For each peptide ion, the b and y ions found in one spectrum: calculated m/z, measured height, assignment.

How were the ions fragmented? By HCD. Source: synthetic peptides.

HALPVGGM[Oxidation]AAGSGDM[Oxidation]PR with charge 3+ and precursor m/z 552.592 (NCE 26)
(175.1190, 9)(y1) (209.1033, 41)(b2) (210.1072, 3)(y3 2+) (259.6579, 7)(b5 2+) (272.1717, 39)(y2) (288.1686, 43)(b6 2+) (296.1314, 4)(y5 2+) (316.6794, 133)(b7 2+) (322.1874, 58)(b3) (339.6474, 30)(y6 2+)
(368.1581, 19)(y7 2+) (390.1971, 999)(b8 2+) (403.6767, 22)(y8 2+) (419.2071, 40)(y3) (425.7156, 360)(b9 2+) (439.1953, 18)(y9 2+) (461.2342, 77)(b10 2+) (489.7449, 44)(b11 2+) (512.7130, 18)(y10 2+) (518.3085, 103)(b5)
(533.2609, 12)(b12 2+) (534.2341, 36)(y4) (569.7344, 5)(y12 2+) (575.3300, 35)(b6) (591.2555, 159)(y5) (632.3515, 393)(b7) (667.7950, 22)(y14 2+) (678.2875, 144)(y6) (724.3370, 12)(y15 2+) (735.3090, 732)(y7)
(779.3868, 186)(b8) (806.3461, 234)(y8) (850.4240, 130)(b9) (877.3832, 125)(y9) (921.4611, 22)(b10) (978.4825, 10)(b11) (1138.4615, 3)(y12)

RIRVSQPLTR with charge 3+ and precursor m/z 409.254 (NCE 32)
(175.1190, 401)(y1) (213.6504, 130)(b3 2+) (243.6554, 181)(y4 2+) (263.1846, 12)(b4 2+) (270.1924, 48)(b2) (276.1666, 124)(y2) (306.7007, 75)(b5 2+) (370.7299, 465)(b6 2+) (389.2507, 180)(y3) (419.2563, 136)(b7 2+)
(475.7983, 312)(b8 2+) (478.7854, 37)(y8 2+) (486.3035, 999)(y4) (525.3620, 7)(b4) (526.3222, 182)(b9 2+) (535.3275, 334)(y9 2+) (612.3940, 75)(b5) (614.3621, 59)(y5) (701.3940, 94)(y6) (740.4526, 12)(b6)
(800.4625, 52)(y7)

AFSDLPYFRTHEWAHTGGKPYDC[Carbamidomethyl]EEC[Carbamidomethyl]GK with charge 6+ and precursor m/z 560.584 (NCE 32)
(147.1128, 550)(y1) (204.1343, 537)(y2) (219.1128, 999)(b2) (306.1448, 97)(b3) (364.1649, 611)(y3) (391.6440, 78)(y6 2+) (421.1718, 105)(b4) (493.2075, 373)(y4) (546.5609, 437)(y14 3+) (579.2155, 531)(y9 2+)
(622.2501, 226)(y5) (632.2664, 297)(y16 3+) (700.2845, 384)(y12 2+) (750.8083, 732)(y13 2+) (782.2808, 496)(y6) (819.3378, 468)(y14 2+) (854.8563, 230)(y15 2+) (897.3077, 359)(y7) (1157.4238, 613)(y9)

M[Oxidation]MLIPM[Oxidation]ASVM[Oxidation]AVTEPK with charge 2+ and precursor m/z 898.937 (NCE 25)
(244.1656, 44)(y2) (279.0832, 172)(b2) (392.1672, 497)(b3) (505.2513, 330)(b4) (644.3614, 9)(y6) (646.8149, 249)(y12 2+) (703.3569, 15)(y13 2+) (890.4652, 14)(y8) (977.4972, 53)(y9) (1292.6224, 999)(y12)
(1405.7065, 50)(y13) (1518.7906, 18)(y14) (1553.7083, 11)(b14)

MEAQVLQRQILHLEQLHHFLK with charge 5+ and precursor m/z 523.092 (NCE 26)
(147.1128, 294)(y1) (260.1969, 50)(y2) (261.0904, 947)(b2) (272.6657, 198)(y4 2+) (332.1275, 72)(b3) (341.1952, 34)(y5 2+) (388.8890, 37)(y9 3+) (407.2653, 75)(y3) (434.5753, 118)(y10 3+) (472.2700, 42)(y11 3+)
(483.2661, 52)(b12 3+) (526.2878, 97)(y8 2+) (542.7820, 51)(b9 2+) (544.3242, 179)(y4) (582.8298, 246)(y9 2+) (604.6846, 81)(y14 3+) (647.3707, 255)(y15 3+) (651.3593, 335)(y10 2+) (681.3831, 64)(y5) (685.0654, 768)(y16 3+)
(707.9013, 133)(y11 2+) (718.0883, 999)(y17 3+) (760.7744, 303)(y18 3+) (764.4434, 172)(y12 2+) (784.4535, 79)(y19 3+)

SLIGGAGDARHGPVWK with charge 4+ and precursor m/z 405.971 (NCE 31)
(147.1128, 185)(y1) (201.1234, 295)(b2) (265.1603, 11)(y4 2+) (317.5155, 36)(y8 3+) (333.1921, 286)(y2) (374.8650, 11)(y10 3+) (398.5440, 65)(y11 3+) (417.5511, 71)(y12 3+) (432.2605, 16)(y3) (436.5583, 62)(y13 3+)
(474.2530, 115)(y14 3+) (475.7696, 359)(y8 2+) (529.3133, 56)(y4) (533.2831, 80)(y9 2+) (561.7938, 364)(y10 2+) (586.3348, 71)(y5) (597.3123, 199)(y11 2+) (625.8231, 224)(y12 2+) (654.3338, 999)(y13 2+) (723.3937, 16)(y6)
(950.5319, 16)(y8)

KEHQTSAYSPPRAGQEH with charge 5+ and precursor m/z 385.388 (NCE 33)
(156.0768, 876)(y1) (198.1055, 14)(b3 2+) (258.1448, 17)(b2) (262.1348, 12)(b4 2+) (285.1194, 53)(y2) (297.8192, 125)(y8 3+) (312.6586, 47)(b5 2+) (349.1725, 40)(y6 2+) (356.1747, 200)(b6 2+) (391.6932, 397)(b7 2+)
(395.2037, 60)(b3) (397.6988, 999)(y7 2+) (446.2252, 734)(y8 2+) (470.1994, 13)(y4) (473.2249, 92)(b8 2+) (489.7412, 138)(y9 2+) (516.7409, 21)(b9 2+) (523.2623, 30)(b4) (541.2365, 37)(y5) (624.3100, 24)(b5)
(697.3376, 19)(y6) (711.3420, 36)(b6) (782.3792, 142)(b7) (794.3904, 159)(y7) (945.4424, 20)(b8)

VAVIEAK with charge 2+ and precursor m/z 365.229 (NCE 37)
(147.1128, 649)(y1) (171.1128, 675)(b2) (218.1499, 999)(y2) (347.1925, 400)(y3) (460.2766, 370)(y4) (559.3450, 170)(y5) (630.3821, 209)(y6)

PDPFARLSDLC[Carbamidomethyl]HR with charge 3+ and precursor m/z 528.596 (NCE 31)
(175.1190, 88)(y1) (213.0870, 304)(b2) (236.6079, 3)(y3 2+) (293.1499, 11)(y4 2+) (312.1779, 18)(y2) (472.2085, 19)(y3) (556.7904, 3)(b10 2+) (564.2905, 63)(y9 2+) (585.2926, 113)(y4) (637.8248, 118)(y10 2+)
(686.3511, 999)(y11 2+) (700.3195, 10)(y5) (705.3351, 10)(b12 2+) (743.8646, 119)(y12 2+) (900.4356, 14)(y7)

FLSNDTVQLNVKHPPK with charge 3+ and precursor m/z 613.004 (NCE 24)
(147.1128, 3)(y1) (244.1656, 4)(y2) (261.1598, 196)(b2) (341.2183, 86)(y3) (348.1918, 26)(b3) (478.2773, 12)(y4) (530.8167, 9)(y9 2+) (577.2617, 3)(b5) (580.3510, 18)(y10 2+) (606.3722, 8)(y5)
(630.8748, 29)(y11 2+) (688.3882, 38)(y12 2+) (745.4097, 81)(y13 2+) (748.8964, 13)(b13 2+) (788.9257, 999)(y14 2+) (819.4835, 9)(y7) (845.4678, 97)(y15 2+) (932.5676, 5)(y8) (1060.6262, 9)(y9)

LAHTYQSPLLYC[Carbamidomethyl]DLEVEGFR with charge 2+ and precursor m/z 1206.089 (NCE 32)
(175.1190, 132)(y1) (322.1874, 835)(y2) (379.2088, 468)(y3) (423.2350, 558)(b4) (508.2514, 140)(y4) (586.2984, 252)(b5) (607.3198, 240)(y5) (714.3569, 353)(b6) (736.3624, 87)(y6) (801.3890, 349)(b7)
(849.4465, 438)(y7) (964.4734, 87)(y8) (1011.5258, 98)(b9) (1114.0281, 191)(y18 2+) (1124.5040, 263)(y9) (1149.5466, 55)(y19 2+) (1287.5674, 367)(y10) (1400.6515, 163)(y11) (1610.7883, 999)(y13) (1697.8203, 466)(y14)
(1825.8789, 159)(y15) (1988.9423, 222)(y16)